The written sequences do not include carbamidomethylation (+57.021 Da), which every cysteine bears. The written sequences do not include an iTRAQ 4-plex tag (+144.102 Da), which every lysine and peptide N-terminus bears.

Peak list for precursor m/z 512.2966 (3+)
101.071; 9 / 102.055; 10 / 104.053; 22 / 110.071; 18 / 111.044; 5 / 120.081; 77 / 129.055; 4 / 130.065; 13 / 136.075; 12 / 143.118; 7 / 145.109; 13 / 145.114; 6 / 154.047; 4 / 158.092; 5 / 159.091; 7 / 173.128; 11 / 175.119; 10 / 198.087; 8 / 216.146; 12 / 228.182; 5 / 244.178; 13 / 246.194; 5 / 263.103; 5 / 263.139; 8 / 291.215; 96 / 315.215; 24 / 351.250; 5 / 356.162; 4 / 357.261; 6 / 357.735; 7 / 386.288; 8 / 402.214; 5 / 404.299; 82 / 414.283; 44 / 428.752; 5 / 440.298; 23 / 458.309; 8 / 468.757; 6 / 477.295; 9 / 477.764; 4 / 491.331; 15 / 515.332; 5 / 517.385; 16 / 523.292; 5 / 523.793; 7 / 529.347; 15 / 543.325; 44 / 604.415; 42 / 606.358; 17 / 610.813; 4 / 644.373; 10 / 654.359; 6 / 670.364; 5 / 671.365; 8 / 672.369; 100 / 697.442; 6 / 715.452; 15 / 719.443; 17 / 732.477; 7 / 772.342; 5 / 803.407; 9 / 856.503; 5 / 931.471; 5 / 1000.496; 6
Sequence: AVVEEMQSLLK, firm
Modifications: only the fixed ones; Chemical formula: C62[13C]6H119N15[15N]2O20S; Mass error: -0.0 ppm; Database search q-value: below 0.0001; Taxon: Mus musculus; Order not fixed by the main ion series: none
Interpreted peaks: 291.22 = y1 | 404.30 = y2 | 517.39 = y3 | 604.42 = y4 | 732.48 = y5 | 216.15 = b1 | 315.22 = b2 | 414.28 = b3 | 543.33 = b4 | 672.37 = b5 | 803.41 = b6 | 931.47 = b7 | 715.45 = y5-NH3 | 357.74 = y5-H2O++ | 654.36 = b5-H2O | 1000.50 = b8-H2O | 386.29 = a3 | 515.33 = a4 | 644.37 = a5 | 101.07 = Imm-Q | 102.06 = Imm-E | 104.05 = Imm-M | 145.11 = cleaved tag

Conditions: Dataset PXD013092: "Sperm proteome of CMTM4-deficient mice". The analysed material came from Mus musculus. Pooled sperm proteins reduced with DTT, alkylated with iodoacetamide, trypsin digested overnight, iTRAQ labelled; analysed on a Q Exactive. Conditions of this sample: material: sperm; itraq mix: Cmtm4 knockout and wild type. For digestion, trypsin was used. Spectra were acquired on Q Exactive.